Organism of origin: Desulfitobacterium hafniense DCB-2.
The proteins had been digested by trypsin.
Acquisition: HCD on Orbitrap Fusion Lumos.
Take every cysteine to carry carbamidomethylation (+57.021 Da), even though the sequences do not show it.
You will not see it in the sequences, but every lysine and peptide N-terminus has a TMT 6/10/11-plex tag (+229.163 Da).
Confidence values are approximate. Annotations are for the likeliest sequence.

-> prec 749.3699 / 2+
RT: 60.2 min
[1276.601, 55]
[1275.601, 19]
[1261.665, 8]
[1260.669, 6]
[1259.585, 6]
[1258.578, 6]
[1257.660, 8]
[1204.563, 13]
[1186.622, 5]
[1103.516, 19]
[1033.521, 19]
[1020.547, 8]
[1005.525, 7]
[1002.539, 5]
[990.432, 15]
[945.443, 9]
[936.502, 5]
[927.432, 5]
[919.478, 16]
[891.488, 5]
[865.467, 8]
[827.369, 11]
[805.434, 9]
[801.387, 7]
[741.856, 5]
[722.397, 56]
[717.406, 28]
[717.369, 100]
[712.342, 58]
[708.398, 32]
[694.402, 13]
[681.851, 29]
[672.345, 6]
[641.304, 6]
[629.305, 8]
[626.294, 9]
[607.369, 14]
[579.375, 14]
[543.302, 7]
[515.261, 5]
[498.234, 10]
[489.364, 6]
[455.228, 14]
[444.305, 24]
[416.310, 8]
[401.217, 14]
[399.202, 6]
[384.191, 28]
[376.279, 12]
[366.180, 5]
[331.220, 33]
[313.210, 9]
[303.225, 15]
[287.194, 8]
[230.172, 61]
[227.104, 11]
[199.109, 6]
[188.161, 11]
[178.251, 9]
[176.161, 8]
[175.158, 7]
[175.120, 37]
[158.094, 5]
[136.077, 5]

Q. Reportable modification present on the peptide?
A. Yes, it is modified: oxidation on M5.

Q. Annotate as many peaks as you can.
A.
y_1	175.120
y_3	401.217
y_4	515.261
y_5	629.305
b_1	331.220
b_2	444.305
b_3	607.369
b_4	722.397
y_1-NH3	158.094
y_3-NH3	384.191
y_4-NH3	498.234
y_6-CH4SO	712.342
y_7-CH4SO	827.369
y_8-CH4SO	990.432
y_9-CH4SO	1103.516
b_5-CH4SO	805.434
b_6-CH4SO	919.478
b_7-CH4SO	1033.521
a_1	303.225
a_2	416.310
a_3	579.375
a_4	694.402
precursor-CH4SO 2+	717.369
immonium Y	136.077
cleaved tag	230.172

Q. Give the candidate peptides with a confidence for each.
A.
* TLYDM(+15.99)NNPER - 0.99

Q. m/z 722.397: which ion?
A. For m/z 722.397, the assignment is b_4: the first 4 residues (TLYD), charge 1+.

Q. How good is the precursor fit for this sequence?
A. m/z (calc) = 749.3639; error = +8.0 ppm.

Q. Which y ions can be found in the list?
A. y1, y3, y4 and y5.